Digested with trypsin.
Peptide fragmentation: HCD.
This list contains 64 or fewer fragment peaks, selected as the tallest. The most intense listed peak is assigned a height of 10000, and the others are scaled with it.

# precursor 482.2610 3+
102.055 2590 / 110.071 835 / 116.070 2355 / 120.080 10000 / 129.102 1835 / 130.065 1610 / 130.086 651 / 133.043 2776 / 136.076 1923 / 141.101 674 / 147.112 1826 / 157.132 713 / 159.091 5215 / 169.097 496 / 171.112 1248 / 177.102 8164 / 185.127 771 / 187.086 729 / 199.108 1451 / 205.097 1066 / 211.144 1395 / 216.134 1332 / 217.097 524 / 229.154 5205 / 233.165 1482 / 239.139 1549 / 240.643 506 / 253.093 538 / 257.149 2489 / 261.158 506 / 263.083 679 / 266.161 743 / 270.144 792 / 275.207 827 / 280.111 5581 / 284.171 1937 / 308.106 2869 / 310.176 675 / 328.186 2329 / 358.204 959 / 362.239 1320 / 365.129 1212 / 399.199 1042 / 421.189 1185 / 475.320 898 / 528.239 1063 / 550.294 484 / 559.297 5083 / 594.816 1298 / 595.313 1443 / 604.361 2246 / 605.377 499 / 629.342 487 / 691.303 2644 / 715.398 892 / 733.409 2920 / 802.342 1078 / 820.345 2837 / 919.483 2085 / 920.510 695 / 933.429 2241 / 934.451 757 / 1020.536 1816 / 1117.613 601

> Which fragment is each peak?
102.055: imm E, 116.070: a1, 129.102: y1-H2O, 130.086: y1-NH3, 147.112: y1, 159.091: imm W, 229.154: a2, 239.139: b2-H2O, 257.149: b2, 270.144: int(APT), 275.207: y2, 310.176: b3-H2O, 328.186: b3, 358.204: y6-H2O 2+, 362.239: y3, 475.320: y4, 550.294: y9-H2O 2+, 559.297: y9 2+, 594.816: y10 2+, 595.313: y10 2+ isotope, 604.361: y5, 715.398: y6-H2O, 733.409: y6, 919.483: y7, 1020.536: y8

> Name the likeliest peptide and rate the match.
[Acetyl]-TLAPTWEELSKK (confidence 0.99)